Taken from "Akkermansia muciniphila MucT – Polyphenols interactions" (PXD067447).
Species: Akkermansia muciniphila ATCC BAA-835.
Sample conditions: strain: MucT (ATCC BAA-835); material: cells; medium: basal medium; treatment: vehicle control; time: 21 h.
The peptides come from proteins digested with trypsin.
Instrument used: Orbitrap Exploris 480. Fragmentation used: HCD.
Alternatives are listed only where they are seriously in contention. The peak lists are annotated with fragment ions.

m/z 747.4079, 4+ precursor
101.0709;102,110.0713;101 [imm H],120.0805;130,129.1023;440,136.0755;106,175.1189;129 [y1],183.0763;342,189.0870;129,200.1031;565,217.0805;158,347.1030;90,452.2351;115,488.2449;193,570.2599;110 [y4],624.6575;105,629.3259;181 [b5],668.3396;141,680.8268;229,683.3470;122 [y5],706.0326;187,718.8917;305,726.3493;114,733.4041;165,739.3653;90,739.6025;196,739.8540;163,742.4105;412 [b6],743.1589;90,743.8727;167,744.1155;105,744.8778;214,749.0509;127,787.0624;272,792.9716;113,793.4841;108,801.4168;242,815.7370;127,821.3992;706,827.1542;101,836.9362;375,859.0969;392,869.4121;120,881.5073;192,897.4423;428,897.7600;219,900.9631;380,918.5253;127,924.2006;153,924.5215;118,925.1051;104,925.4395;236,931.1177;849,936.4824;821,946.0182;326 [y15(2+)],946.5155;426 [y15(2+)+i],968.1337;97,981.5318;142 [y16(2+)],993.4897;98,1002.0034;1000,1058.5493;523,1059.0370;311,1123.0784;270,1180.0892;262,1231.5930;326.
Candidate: RTLEELPWAPADRLVLKEWLEEHR - 90%
Modified residues: none
Calculated mass: 2985.5825 Da
Intensity explained: 12%
Cleavages seen: 7 of 23
Species: Akkermansia muciniphila
Precursor neutral mass: 2985.602 Da
Order taken from the database: R1-E5, P7-W8, P10-W19, E21-H23